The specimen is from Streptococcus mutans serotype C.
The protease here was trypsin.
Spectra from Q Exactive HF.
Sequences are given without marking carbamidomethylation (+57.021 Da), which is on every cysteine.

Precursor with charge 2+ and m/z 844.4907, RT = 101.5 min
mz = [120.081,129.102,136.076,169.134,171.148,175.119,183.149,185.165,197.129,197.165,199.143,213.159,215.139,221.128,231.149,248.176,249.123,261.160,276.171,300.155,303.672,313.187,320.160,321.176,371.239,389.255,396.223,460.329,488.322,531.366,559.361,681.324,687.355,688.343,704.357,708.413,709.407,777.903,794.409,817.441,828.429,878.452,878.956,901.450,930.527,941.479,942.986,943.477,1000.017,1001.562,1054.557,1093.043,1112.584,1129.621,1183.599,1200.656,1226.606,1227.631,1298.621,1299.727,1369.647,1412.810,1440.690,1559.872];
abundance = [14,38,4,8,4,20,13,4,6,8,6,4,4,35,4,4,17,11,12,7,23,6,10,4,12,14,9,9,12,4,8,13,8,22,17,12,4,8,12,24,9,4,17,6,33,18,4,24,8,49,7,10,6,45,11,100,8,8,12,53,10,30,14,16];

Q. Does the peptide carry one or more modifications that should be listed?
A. Modifications to report: none.

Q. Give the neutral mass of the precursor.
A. Using (m/z − 1.00728) × 2, the mass is 1686.967 Da.

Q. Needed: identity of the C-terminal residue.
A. Arginine, symbol R.

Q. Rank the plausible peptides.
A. KFLVAQALLSELAER
Confidence in the match: 99%

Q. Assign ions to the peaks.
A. 120.081 = immonium F, 175.119 = y1+, 185.165 = internal LV-CO, 213.159 = internal LV, 248.176 = a2+, 261.160 = internal FL, 276.171 = b2+, 313.187 = internal QAL, 389.255 = b3+, 460.329 = a4+, 488.322 = b4+, 531.366 = a5+, 559.361 = b5+, 704.357 = y6+, 817.441 = y7+, 930.527 = y8+, 1001.562 = y9+, 1112.584 = y10-NH3+, 1129.621 = y10+, 1200.656 = y11+, 1299.727 = y12+, 1412.810 = y13+, 1559.872 = y14+
Another precursor seems to contribute: TFAADELFICSLSSK/2 at m/z 844.91, with 249.123 = b2+, 320.160 = b3+, 321.176 = y3+, 681.324 = y6+, 794.409 = y7+, 941.479 = y8+, 1054.557 = y9+, 1183.599 = y10+, 1298.621 = y11+